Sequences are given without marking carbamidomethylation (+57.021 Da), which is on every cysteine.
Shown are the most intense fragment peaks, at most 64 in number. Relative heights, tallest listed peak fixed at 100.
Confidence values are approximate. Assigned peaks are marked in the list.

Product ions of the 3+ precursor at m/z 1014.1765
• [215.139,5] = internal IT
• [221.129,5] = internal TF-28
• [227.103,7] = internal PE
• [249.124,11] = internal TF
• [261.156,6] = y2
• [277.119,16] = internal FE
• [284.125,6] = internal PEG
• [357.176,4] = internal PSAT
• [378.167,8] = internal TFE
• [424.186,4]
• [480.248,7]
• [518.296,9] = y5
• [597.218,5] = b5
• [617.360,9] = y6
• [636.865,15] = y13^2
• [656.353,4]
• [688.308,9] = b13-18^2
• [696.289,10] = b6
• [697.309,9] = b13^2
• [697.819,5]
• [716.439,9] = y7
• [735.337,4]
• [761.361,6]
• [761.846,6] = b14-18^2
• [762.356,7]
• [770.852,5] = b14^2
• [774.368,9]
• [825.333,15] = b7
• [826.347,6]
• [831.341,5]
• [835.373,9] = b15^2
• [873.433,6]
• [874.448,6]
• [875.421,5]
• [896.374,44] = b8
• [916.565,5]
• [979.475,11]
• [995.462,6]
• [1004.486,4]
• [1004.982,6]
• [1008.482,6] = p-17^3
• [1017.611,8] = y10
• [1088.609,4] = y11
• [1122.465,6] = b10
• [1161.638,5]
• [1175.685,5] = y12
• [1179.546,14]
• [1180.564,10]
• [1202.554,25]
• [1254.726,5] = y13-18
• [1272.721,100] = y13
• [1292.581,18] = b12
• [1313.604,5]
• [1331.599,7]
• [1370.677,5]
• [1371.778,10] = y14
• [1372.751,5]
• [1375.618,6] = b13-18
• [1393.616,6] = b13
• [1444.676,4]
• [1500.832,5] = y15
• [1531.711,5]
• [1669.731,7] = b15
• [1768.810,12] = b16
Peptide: SHQDEVEAPEGITFEVPSATSIVVSGINK
Assignment confidence: high, 99%
Elemental formula: C132H210N34O48 | Calculated monoisotopic mass: 3039.5037 Da | Precursor error: +1.3 ppm | Cleavages seen: 17 of 28 | Order not shown by the fragments: S1-E5, P9-E10, G11-I12, T20-I22, S25-I27, N28-K29

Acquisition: The digest was prepared with trypsin.